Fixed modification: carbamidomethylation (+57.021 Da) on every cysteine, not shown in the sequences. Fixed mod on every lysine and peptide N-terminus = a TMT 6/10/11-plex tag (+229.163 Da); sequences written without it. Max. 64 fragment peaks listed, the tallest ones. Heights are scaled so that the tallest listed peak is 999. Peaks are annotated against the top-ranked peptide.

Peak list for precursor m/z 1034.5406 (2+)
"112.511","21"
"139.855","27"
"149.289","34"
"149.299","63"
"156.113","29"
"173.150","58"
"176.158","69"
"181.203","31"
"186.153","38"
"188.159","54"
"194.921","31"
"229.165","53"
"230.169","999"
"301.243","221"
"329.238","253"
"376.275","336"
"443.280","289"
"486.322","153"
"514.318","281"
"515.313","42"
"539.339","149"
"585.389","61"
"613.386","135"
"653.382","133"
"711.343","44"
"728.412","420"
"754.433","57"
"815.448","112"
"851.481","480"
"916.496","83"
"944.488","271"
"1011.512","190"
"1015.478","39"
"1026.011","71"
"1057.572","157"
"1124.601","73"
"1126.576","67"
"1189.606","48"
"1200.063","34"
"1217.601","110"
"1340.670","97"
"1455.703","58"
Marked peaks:
  230.169 tag ion
  851.481 y5
  728.412 b5
  376.275 y1
  443.280 b2
  514.318 b3
  944.488 b7
  329.238 b1
  301.243 a1
  1011.512 y6
  1057.572 b8
  486.322 a3
  539.339 y2
  613.386 b4
  653.382 y3
  815.448 b6
  1217.601 b9
  1340.670 y9
  916.496 a7
  1124.601 y7
  585.389 a4
  1455.703 y10
  754.433 y4
  1189.606 a9
Leading candidate: VNAVDSELCPTNYK - 0.99
Explained intensity: 87%; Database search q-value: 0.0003; From protein: Histone-lysine N-methyltransferase EHMT1 (Ehmt1, Q5DW34); Residues: 1024-1037; Species: Mus musculus; Residues the ladder does not order: none

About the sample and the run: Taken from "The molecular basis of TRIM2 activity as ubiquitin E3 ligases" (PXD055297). Species listed for the study: Homo sapiens and Mus musculus. Recorded for this sample: method: TMT isobaric labelling, high pH reversed-phase fractionation, nanoLC-MS/MS DDA; fraction: fraction 11. The digesting enzyme was trypsin. Note that fragmentation was by HCD.